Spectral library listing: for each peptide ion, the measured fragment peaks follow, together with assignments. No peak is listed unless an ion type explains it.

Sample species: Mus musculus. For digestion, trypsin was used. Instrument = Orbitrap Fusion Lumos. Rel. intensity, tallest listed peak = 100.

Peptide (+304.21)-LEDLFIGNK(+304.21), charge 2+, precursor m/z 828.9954
662.368 : 100 [b(3)]
622.385 : 87 [y(3)]
922.520 : 83 [b(5)]
775.452 : 61 [b(4)]
305.214 : 52 [whole tag]
451.320 : 43 [y(1)]
735.468 : 41 [y(4)]
418.299 : 40 [b(1)]
1035.606 : 34 [b(6)]
894.526 : 25 [a(5)]
565.362 : 24 [y(2)]
547.341 : 23 [b(2)]
882.536 : 22 [y(5)]
390.304 : 16 [a(1)]
1110.651 : 16 [y(7)]
995.622 : 16 [y(6)]
1092.627 : 14 [b(7)]
747.455 : 9 [a(4)]
1239.693 : 9 [y(8)]
120.081 : 9 [immonium F]
1206.672 : 9 [b(8)]
820.485 : 5 [precursor-NH3(2+)]
505.233 : 4 [int EDLF]
Match confidence: 0.99

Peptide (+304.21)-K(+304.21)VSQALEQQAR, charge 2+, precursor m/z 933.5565
502.271 : 100 [y(4)]
737.514 : 98 [b(1)]
1030.524 : 87 [y(9)]
1129.589 : 77 [y(10)]
175.118 : 73 [y(1)]
305.213 : 71 [whole tag]
1364.838 : 53 [b(7)]
815.432 : 51 [y(7)]
836.581 : 48 [b(2)]
561.863 : 36 [b(5)(2+)]
810.975 : 32 [b(9)(2+)]
1051.677 : 30 [b(4)]
1122.705 : 29 [b(5)]
744.394 : 28 [y(6)]
924.548 : 24 [precursor-H2O(2+)]
943.497 : 23 [y(8)]
618.401 : 22 [b(6)(2+)]
1492.890 : 20 [b(8)]
1235.795 : 20 [b(6)]
Match confidence: 0.99

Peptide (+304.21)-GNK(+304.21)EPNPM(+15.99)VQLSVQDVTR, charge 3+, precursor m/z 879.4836
1037.621 : 100 [b(4)]
1248.719 : 85 [b(6)]
1324.720 : 71 [y(12)-CH4SO]
1045.560 : 39 [y(9)]
1535.811 : 37 [y(14)-CH4SO]
375.235 : 36 [y(3)]
804.420 : 30 [y(7)]
858.144 : 30 [precursor-CH4SO(3+)]
305.214 : 26 [whole tag]
1144.633 : 19 [y(10)]
917.507 : 18 [y(8)]
175.119 : 15 [y(1)]
490.263 : 14 [y(4)]
Match confidence: 0.99